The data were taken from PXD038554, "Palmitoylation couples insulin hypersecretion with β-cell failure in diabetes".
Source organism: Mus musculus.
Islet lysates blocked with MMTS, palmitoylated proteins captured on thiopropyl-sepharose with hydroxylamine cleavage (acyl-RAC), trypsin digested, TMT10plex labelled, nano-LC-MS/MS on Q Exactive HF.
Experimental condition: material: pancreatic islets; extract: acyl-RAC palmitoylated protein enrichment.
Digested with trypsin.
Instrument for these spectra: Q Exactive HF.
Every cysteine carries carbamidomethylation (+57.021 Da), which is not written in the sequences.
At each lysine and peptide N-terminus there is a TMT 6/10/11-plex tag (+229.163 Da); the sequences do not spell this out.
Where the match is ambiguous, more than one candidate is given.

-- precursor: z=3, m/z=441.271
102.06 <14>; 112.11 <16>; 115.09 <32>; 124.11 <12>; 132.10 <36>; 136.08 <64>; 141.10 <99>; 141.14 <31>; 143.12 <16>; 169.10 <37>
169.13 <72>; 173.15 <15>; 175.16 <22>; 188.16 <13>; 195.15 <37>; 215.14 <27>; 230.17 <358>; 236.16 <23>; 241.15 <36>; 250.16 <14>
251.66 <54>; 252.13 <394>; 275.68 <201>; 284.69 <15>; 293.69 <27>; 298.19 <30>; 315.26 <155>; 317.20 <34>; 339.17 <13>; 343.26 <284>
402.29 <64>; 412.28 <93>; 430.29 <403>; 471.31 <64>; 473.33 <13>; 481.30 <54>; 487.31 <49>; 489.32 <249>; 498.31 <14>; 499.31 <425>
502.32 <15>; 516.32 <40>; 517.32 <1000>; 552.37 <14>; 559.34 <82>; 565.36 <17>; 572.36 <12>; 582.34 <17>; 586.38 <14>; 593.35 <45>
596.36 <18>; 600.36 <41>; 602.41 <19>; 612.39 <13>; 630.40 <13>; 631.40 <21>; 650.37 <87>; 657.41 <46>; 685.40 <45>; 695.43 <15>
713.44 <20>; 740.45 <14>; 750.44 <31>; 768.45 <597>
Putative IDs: {"SLYGLGGS[Dehydrated]K": 0.85, "something else": 0.15}
PTMs: dehydration on S8
Elemental formula: C55[13C]8H102N12[15N]2O16
Calculated mass: 1320.7807 Da
Share of listed intensity explained: 23%
Bond coverage: 6 of 8
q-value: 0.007
Observed mass: 1320.791 Da
Interpreted peaks:
m/z 430.29: b2
m/z 230.17: tag ion
m/z 412.28: b2-H2O
m/z 650.37: b4
m/z 559.34: y4
m/z 136.08: immonium Y
m/z 402.29: a2
m/z 251.66: y3^2
m/z 593.35: b3
m/z 317.20: b1
m/z 565.36: a3
m/z 502.32: y3